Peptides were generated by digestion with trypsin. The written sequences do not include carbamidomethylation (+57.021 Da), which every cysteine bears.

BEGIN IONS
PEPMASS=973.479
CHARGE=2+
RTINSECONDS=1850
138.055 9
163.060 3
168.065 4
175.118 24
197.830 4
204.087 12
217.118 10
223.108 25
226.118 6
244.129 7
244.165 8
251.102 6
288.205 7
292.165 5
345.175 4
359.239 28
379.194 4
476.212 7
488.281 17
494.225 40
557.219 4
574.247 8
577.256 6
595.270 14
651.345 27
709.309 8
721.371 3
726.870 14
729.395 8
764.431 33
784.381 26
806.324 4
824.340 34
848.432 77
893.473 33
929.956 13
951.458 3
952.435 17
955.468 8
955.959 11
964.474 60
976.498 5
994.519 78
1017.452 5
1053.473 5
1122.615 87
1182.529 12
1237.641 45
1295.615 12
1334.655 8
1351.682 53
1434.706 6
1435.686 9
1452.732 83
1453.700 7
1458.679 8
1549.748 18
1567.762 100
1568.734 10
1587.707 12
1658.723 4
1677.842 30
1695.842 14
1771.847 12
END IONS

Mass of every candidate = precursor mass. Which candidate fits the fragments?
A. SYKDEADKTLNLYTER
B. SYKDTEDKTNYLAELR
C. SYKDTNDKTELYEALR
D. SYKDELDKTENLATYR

The answer is C. For the b and y ions, the match counts are 12 for A, 20 for B, 31 for C and 12 for D.

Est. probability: 99%
Annotation: 1567.762 y13, 1122.615 y9, 1452.732 y12, 994.519 y8, 848.432 y14++, 964.474 precursor-H2O++, 1351.682 y11, 1237.641 y10, 494.225 b4, 824.340 b7, 893.473 y7, 764.431 y6, 1677.842 y14-H2O, 359.239 y3, 651.345 y5, 784.381 y13++, 223.108 a2, 175.118 y1, 1549.748 y13-H2O, 488.281 y4, 952.435 b8, 1695.842 y14, 726.870 y12++, 595.270 b5, 929.956 y15++, 1295.615 b11, 1587.707 b13, 1182.529 b10, 1771.847 b15, 1435.686 y12-NH3, 709.309 b6, 1458.679 b12, 1334.655 y11-NH3, 476.212 b4-H2O, 244.129 KD internal, 288.205 y2, 251.102 b2, 1434.706 y12-H2O, 577.256 b5-H2O, 292.165 YK internal, 976.498 y8-H2O, 1053.473 b9, 379.194 b3, 345.175 KDT internal, 806.324 b7-H2O